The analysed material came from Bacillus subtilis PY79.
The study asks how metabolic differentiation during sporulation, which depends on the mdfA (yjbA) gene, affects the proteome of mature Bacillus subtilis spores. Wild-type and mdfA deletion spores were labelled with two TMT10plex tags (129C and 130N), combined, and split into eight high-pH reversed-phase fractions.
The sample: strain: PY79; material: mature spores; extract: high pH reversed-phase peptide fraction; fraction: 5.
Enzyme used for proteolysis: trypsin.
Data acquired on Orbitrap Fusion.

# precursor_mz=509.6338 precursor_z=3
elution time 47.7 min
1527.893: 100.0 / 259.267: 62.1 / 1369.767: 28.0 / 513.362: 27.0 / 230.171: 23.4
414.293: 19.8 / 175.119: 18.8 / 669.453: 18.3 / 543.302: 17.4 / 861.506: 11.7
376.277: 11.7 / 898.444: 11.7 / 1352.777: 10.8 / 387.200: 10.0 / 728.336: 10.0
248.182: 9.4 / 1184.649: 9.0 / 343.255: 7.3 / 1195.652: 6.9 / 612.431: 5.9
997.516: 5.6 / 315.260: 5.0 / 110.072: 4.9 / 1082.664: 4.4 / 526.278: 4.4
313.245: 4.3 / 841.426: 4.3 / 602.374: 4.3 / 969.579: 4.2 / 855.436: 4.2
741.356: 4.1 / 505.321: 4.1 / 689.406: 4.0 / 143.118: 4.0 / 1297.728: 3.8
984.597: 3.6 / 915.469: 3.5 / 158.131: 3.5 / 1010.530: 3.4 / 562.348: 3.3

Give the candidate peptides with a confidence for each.
- [+229.1629]-IAVVGLSDRPDR | 99%

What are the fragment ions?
[(175.119, "y1"), (387.200, "y3"), (543.302, "y4"), (915.469, "y8"), (1184.649, "y11"), (343.255, "b1"), (414.293, "b2"), (513.362, "b3"), (612.431, "b4"), (669.453, "b5"), (984.597, "b8"), (1352.777, "b11"), (526.278, "y4-NH3"), (728.336, "y6-NH3"), (841.426, "y7-NH3"), (898.444, "y8-NH3"), (997.516, "y9-NH3"), (315.260, "a1"), (230.171, "whole tag")]

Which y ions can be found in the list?
y1, y3, y4, y8 and y11.

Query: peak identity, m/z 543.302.
The peak at m/z 543.302 comes from y4, that is, the last 4 residues (RPDR), charge 1+.

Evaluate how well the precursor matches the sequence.
The calculated value is m/z 509.6333, and the resulting error is +1.1 ppm.

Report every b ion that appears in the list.
b1, b2, b3, b4, b5, b8 and b11.